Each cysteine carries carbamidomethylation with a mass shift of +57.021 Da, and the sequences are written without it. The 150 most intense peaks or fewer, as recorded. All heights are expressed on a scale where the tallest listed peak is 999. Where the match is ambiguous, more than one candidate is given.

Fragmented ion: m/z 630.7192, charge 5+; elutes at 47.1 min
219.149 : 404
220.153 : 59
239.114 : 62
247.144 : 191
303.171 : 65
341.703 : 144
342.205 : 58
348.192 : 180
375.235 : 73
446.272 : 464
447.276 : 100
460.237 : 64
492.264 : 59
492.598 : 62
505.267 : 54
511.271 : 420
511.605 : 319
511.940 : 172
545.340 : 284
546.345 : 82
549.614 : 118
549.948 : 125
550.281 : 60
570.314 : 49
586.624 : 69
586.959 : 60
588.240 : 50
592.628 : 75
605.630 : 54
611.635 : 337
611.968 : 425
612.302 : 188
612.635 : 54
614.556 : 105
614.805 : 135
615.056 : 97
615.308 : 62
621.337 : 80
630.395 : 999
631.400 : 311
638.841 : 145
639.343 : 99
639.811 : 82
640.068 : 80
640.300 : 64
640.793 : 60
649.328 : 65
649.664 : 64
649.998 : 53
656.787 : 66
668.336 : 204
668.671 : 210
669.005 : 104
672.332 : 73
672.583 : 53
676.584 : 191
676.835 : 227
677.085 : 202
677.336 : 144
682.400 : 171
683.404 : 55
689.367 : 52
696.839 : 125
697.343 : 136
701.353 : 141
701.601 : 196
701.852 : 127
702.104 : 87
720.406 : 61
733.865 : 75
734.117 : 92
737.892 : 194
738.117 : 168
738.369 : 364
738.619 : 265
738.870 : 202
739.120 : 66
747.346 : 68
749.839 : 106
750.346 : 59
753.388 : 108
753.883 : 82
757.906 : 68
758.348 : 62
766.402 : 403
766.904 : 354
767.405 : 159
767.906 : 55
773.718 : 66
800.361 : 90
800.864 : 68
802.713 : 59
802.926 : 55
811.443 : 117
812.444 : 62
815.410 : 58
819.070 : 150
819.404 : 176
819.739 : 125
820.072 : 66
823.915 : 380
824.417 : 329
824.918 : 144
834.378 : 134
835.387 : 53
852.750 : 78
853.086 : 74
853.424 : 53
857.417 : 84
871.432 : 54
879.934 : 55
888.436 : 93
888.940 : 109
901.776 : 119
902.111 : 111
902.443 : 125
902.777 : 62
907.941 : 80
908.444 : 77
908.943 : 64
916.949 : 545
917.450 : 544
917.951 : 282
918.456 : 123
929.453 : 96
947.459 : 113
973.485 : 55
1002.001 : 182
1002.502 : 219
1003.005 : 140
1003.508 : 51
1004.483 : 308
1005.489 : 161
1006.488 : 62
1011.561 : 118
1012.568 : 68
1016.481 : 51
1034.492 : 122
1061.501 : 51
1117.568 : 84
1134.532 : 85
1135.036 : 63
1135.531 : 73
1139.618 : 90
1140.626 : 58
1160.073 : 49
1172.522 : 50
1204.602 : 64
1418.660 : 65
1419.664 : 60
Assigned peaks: 375.235 = y3 +SLR | 446.272 = y4 +A | 545.340 = y5 +V | 682.400 = y6 +H | 341.703 = y6(2+) | 811.443 = y7 +E | 1011.561 = y9 +SI | 1139.618 = y10 +Q | 570.314 = y10(2+) | 638.841 = y11(2+) +H | 689.367 = y12(2+) +T | 737.892 = y13(2+) +P | 492.264 = y13(3+) | 766.402 = y14(2+) +G | 511.271 = y14(3+) | 823.915 = y15(2+) +D | 549.614 = y15(3+) | 888.436 = y16(2+) +E | 592.628 = y16(3+) | 916.949 = y17(2+) +G | 611.635 = y17(3+) | 973.485 = y18(2+) +L | 649.328 = y18(3+) | 1002.001 = y19(2+) +G | 668.336 = y19(3+) | 819.070 = y23(3+) | 852.750 = y24(3+) +T | 901.776 = y25(3+) +F | 348.192 = b3 +SLF | 947.459 = b8 | 1034.492 = b9 +S | 1204.602 = b11 +IG | 815.410 = y15-17(2+) | 907.941 = y17-18(2+) | 929.453 = b8-18 | 1016.481 = b9-18 | 219.149 = int. FV-28 | 239.114 = int. TH | 247.144 = int. FV | 220.153 = int. FV-28 iso1 | 342.205 = y6(2+) iso1 | 447.276 = y4 iso1 | 492.598 = y13(3+) iso1 | 511.605 = y14(3+) iso1 | 511.940 = y14(3+) iso2 | 546.345 = y5 iso1 | 549.948 = y15(3+) iso1 | 550.281 = y15(3+) iso2 | 611.968 = y17(3+) iso1 | 612.302 = y17(3+) iso2 | 612.635 = y17(3+) iso3 | 639.343 = y11(2+) iso1 | 649.664 = y18(3+) iso1 | 649.998 = y18(3+) iso2 | 668.671 = y19(3+) iso1 | 669.005 = y19(3+) iso2 | 683.404 = y6 iso1 | 766.904 = y14(2+) iso1 | 767.405 = y14(2+) iso2 | 767.906 = y14(2+) iso3 | 812.444 = y7 iso1 | 819.404 = y23(3+) iso1 | 819.739 = y23(3+) iso2 | 820.072 = y23(3+) iso3 | 824.417 = y15(2+) iso1 | 824.918 = y15(2+) iso2 | 853.086 = y24(3+) iso1 | 853.424 = y24(3+) iso2 | 888.940 = y16(2+) iso1 | 902.111 = y25(3+) iso1 | 902.443 = y25(3+) iso2 | 902.777 = y25(3+) iso3 | 908.444 = y17-18(2+) iso1 | 908.943 = y17-18(2+) iso2 | 917.450 = y17(2+) iso1 | 917.951 = y17(2+) iso2 | 918.456 = y17(2+) iso3 | 1002.502 = y19(2+) iso1 | 1003.005 = y19(2+) iso2 | 1003.508 = y19(2+) iso3 | 1012.568 = y9 iso1 | 1140.626 = y10 iso1
Candidate: SLFVFTHDSIGLGEDGPTHQSIEHVASLR 99%
Modifications: none | Elemental formula: C139H213N39O45 | Calculated mass: 3148.5578 Da | Precursor mass error: +0.6 ppm | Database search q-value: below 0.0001 | Taxon: Cupriavidus necator | Order taken from the database: S1-F3, H7-D8, S21-I22, S27-R29

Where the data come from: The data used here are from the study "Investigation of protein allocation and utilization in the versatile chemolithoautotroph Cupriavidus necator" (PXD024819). This one is from Cupriavidus necator H16. Sample details: strain: H16 (DSM 428); genome: GCA_000009285.2; material: whole cells; setting: chemostat steady state; medium: minimal medium, ammonium limitation (fructose carbon source); dilution rate: 0.20 per hour. Protease: trypsin. The measurements used Q Exactive HF as the mass spectrometer and HCD for fragmentation.